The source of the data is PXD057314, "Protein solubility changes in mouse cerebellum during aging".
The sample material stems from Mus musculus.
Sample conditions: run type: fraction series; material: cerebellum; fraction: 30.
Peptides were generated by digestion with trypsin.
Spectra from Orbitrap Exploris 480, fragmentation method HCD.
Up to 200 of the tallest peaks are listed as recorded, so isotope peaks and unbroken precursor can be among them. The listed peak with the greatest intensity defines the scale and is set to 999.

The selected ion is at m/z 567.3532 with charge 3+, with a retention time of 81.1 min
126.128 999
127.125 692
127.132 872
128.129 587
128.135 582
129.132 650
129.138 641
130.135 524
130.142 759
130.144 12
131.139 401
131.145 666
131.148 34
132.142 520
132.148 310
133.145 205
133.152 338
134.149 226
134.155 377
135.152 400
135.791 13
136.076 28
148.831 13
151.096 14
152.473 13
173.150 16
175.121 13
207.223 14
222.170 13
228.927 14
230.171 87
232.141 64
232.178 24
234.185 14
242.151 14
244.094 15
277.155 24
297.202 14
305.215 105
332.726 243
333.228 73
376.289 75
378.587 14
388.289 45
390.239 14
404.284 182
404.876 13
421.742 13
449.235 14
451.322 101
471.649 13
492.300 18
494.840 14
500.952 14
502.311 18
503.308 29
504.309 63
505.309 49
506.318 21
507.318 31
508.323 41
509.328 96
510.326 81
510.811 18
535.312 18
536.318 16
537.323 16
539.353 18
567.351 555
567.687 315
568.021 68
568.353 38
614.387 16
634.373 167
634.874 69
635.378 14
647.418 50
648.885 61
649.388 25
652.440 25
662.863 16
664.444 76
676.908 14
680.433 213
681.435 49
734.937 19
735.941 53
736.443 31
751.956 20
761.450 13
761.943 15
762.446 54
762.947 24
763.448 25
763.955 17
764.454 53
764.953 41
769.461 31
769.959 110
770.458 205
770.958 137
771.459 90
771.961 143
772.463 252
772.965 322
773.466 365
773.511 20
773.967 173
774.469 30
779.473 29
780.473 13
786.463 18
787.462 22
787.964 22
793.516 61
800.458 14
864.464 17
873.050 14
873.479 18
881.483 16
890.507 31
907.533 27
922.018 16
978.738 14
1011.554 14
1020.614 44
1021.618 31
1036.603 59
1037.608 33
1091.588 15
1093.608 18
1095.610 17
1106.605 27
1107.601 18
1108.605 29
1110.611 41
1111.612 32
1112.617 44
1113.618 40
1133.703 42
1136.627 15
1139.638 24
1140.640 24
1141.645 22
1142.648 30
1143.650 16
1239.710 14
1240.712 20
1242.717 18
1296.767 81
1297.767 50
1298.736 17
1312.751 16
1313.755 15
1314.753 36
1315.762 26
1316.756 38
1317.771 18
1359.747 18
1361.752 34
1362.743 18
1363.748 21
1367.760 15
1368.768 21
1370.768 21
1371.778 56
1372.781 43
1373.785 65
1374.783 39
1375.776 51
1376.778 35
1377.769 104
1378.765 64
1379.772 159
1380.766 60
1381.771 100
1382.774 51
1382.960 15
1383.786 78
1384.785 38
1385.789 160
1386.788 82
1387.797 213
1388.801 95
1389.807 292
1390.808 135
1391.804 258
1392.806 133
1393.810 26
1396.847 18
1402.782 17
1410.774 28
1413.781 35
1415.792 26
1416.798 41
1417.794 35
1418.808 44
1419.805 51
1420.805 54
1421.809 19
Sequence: [TMTpro]-VYLLQDGRK[TMTpro] [near certain, 99%]
Theoretical neutral mass: 1699.0278 Da
Matched intensity: 64%
Observed mass: 1699.038 Da
Order taken from the database: G7-R8
Identified fragments: tag reporter at 126.13, tag reporter at 127.13, tag reporter at 127.13, tag reporter at 128.13, tag reporter at 128.14, tag reporter at 129.13, tag reporter at 129.14, tag reporter at 130.14, tag reporter at 130.14, tag reporter at 130.14, tag reporter at 131.14, tag reporter at 131.15, tag reporter at 131.15, tag reporter at 132.14, tag reporter at 132.15, tag reporter at 133.15, tag reporter at 133.15, tag reporter at 134.15, tag reporter at 134.16, tag reporter at 135.15, Y immonium at 136.08, whole tag at 305.22, y3++ at 332.73, y3++ 13C at 333.23, a1 at 376.29, y4++ at 390.24, b1 at 404.28, y1 at 451.32, y6++ at 510.81, a2 at 539.35, parent+++ at 567.35, parent+++ 13C at 567.69, parent+++ 13C2 at 568.02, parent+++ 13C3 at 568.35, y3-NH3 at 647.42, y8++ at 648.89, y8++ 13C at 649.39, a3 at 652.44, y3 at 664.44, b3 at 680.43, b3 13C at 681.44, y4-NH3 at 762.45, y4-NH3 13C at 763.45, y4 at 779.47, y4 13C at 780.47, b4 at 793.52, y5-NH3 at 890.51, y5 at 907.53, y6 at 1020.61, y6 13C at 1021.62, b6 at 1036.60, b6 13C at 1037.61, y7 at 1133.70, y8 at 1296.77, y8 13C at 1297.77